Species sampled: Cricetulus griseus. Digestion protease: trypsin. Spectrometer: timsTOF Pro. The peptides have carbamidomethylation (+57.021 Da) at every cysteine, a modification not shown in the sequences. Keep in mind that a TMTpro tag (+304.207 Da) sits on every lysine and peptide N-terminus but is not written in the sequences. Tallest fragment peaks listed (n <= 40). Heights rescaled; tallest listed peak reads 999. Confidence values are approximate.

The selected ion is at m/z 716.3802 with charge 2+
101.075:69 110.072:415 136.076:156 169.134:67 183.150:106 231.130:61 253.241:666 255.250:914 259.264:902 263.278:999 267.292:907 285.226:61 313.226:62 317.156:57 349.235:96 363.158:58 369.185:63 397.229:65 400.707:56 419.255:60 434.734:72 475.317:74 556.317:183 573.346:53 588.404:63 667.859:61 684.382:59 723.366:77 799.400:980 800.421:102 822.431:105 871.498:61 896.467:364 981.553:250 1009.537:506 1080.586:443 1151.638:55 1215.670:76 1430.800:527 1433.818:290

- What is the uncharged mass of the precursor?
  Using (m/z − 1.00728) × 2, the mass is 1430.746 Da.

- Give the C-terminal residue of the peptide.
  Tyrosine, symbol Y.

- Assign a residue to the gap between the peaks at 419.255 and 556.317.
  Between the peaks lies a gap of 137.062, matching histidine (H), for which the residue mass is 137.059.

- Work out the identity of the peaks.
  419.255: b1; 556.317: b2; 684.382: b3; 799.400: b4; 896.467: b5; 1009.537: b6; 1080.586: b7; 110.072: Imm-H; 136.076: Imm-Y

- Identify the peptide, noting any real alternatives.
  1. NHQDPLAVAY (prob. 95%)

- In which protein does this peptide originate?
  5'-AMP-activated protein kinase catalytic subunit alpha-1 (Prkaa1, A0A8C2LE67), residues 326 to 335 (not unique: other genes encoding it, 2).

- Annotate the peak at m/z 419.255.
  m/z 419.255, ion b1, the first residue (N), charge 1+.